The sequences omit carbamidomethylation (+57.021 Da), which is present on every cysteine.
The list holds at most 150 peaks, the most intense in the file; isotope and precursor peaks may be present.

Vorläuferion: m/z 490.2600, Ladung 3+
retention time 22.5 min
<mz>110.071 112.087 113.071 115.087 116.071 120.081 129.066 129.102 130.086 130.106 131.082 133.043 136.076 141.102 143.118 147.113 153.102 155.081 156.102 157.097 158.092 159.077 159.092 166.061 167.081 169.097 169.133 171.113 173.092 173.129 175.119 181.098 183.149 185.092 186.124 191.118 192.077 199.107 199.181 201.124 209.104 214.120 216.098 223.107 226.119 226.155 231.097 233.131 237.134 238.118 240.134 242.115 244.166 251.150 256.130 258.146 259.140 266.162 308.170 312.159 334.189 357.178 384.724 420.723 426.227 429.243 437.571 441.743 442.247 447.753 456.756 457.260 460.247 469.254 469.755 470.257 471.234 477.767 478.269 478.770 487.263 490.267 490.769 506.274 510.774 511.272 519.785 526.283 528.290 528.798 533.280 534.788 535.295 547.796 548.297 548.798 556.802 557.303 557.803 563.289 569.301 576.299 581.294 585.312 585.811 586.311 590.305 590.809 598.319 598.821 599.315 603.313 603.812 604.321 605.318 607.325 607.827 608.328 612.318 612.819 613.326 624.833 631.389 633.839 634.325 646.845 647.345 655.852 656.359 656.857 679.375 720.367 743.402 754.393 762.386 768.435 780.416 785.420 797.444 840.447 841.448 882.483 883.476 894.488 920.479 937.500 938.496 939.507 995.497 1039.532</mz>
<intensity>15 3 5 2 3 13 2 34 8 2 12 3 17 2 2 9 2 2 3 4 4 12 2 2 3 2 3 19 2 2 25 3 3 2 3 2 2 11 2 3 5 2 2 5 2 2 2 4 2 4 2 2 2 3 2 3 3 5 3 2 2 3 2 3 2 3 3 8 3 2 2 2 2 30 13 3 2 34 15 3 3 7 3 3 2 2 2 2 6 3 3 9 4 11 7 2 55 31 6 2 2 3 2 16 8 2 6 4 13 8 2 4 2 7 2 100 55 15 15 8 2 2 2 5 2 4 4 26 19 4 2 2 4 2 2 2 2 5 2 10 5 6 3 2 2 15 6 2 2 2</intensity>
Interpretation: ASPTGTPPRAWATR
Confidence: 99%
Lower-ranked matches: none
Modified residues: none
Molecular formula: C64H101N21O19
Bonds covered: 9 of 13
Precursor neutral mass: 1467.758 Da
Order not fixed by the main ion series: A1-S2, P8-R9, W11-T13
Peak assignments:
175.12 → y1+
533.28 → y4+
604.32 → y5+
429.24 → y7++
477.77 → y8++
528.29 → y9++
556.80 → y10++
607.33 → y11++
655.85 → y12++
437.57 → y12+++
159.08 → b2+
256.13 → b3+
357.18 → b4+
158.09 → y1-NH3+
259.14 → y2-NH3+
743.40 → y6-NH3+
840.45 → y7-NH3+
420.72 → y7-NH3++
937.50 → y8-NH3+
469.25 → y8-NH3++
547.80 → y10-H2O++
598.32 → y11-H2O++
646.85 → y12-H2O++
647.35 → y12-NH3++
238.12 → b3-H2O+
131.08 → a2+
155.08 → int. AT-H2O
157.10 → int. SP-CO
167.08 → int. SP-H2O
171.11 → int. PT-CO
173.09 → int. AT
181.10 → int. PT-H2O
185.09 → int. SP
199.11 → int. PT
608.33 → int. PPRAW
112.09 → Imm-R-NH3
159.09 → Imm-W
469.76 → y8-NH3++ iso1
470.26 → y8-NH3++ iso2
478.27 → y8++ iso1
478.77 → y8++ iso2
548.30 → y10-H2O++ iso1
548.80 → y10-H2O++ iso2
557.30 → y10++ iso1
557.80 → y10++ iso2
598.82 → y11-H2O++ iso1
607.83 → y11++ iso1
656.36 → y12++ iso1
656.86 → y12++ iso2
841.45 → y7-NH3+ iso1
938.50 → y8-NH3+ iso1
939.51 → y8-NH3+ iso2

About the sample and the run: Recorded for this sample: run type: standard. Fragmentation by HCD. No biological sample was used; the peptides were synthesised.